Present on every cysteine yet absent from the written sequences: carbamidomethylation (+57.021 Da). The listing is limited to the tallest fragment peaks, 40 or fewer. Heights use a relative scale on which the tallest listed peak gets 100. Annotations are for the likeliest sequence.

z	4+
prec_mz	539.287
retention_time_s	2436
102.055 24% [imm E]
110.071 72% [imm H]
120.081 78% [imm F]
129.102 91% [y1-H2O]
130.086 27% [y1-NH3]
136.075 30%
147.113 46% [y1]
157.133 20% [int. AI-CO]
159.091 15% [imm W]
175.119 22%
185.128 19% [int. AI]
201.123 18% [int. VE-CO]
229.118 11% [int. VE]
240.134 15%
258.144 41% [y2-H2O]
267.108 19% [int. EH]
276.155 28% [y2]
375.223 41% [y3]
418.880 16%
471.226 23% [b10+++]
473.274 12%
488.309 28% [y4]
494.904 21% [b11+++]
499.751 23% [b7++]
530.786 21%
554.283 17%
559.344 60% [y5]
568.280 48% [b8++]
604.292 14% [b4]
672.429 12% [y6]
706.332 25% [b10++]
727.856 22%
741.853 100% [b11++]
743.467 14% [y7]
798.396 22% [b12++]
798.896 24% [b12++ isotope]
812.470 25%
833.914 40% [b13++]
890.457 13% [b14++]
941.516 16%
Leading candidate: NRFWKEHHFEAIALVEK
Conf.: almost certain
Formula: C101H148N28O25; Backbone bonds with an ion: 10 of 16; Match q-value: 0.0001; Source protein: Aflatoxin B1 aldehyde reductase member 2 (AKR7A2, O43488)

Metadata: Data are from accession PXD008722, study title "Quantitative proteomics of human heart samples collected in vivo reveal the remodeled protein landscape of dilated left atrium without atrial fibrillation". Biological source: Homo sapiens. Experimental condition: material: right atrium biopsy; clinical group: mitral valve regurgitation; fraction: 4. Proteins were subjected to digestion with trypsin. Fragment spectra were generated by HCD and measured on Q Exactive.